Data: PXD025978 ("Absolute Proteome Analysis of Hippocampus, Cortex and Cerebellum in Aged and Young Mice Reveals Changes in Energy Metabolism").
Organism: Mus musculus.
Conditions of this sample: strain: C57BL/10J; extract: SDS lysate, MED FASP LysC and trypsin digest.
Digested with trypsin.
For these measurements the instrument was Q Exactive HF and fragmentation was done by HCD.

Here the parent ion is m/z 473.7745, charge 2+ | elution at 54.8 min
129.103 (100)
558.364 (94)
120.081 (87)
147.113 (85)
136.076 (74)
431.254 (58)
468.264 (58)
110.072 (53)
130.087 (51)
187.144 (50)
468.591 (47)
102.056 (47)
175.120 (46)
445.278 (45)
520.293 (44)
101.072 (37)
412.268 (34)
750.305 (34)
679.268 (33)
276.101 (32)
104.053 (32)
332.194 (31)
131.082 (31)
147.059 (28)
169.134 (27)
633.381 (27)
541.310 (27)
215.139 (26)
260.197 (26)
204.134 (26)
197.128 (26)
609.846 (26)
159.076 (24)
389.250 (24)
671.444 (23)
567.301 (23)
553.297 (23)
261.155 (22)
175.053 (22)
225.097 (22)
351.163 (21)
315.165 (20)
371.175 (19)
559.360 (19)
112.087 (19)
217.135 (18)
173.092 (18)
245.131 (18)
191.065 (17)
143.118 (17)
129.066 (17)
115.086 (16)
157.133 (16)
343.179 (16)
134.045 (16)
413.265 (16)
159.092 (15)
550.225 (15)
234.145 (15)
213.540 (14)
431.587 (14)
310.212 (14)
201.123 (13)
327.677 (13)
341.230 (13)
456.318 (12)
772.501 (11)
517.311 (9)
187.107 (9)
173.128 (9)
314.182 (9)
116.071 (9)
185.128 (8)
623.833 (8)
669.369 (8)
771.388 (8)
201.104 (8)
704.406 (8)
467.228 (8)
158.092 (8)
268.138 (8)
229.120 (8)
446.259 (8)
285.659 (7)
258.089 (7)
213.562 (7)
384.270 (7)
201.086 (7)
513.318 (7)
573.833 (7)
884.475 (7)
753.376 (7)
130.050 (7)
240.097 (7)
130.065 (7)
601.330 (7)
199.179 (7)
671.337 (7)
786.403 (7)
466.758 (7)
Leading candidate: CATILLQGK (secure, 99%)
Modified residues: none
Monoisotopic mass: 945.5317 Da
Mass error: +2.9 ppm
Backbone bonds with an ion: 7 of 8
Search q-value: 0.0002
Residues whose order the peaks leave open: C1-A2
Interpreted peaks: 101.072 -> Q immonium, 129.103 -> y1-H2O, 130.087 -> y1-NH3, 147.059 -> a2, 147.113 -> y1, 175.053 -> b2, 187.107 -> y2-NH3, 204.134 -> y2, 258.089 -> b3-H2O, 276.101 -> b3, 314.182 -> y3-H2O, 315.165 -> y3-NH3, 332.194 -> y3, 371.175 -> b4-H2O, 413.265 -> y8-H2O²⁺, 445.278 -> y4, 558.364 -> y5, 671.444 -> y6, 772.501 -> y7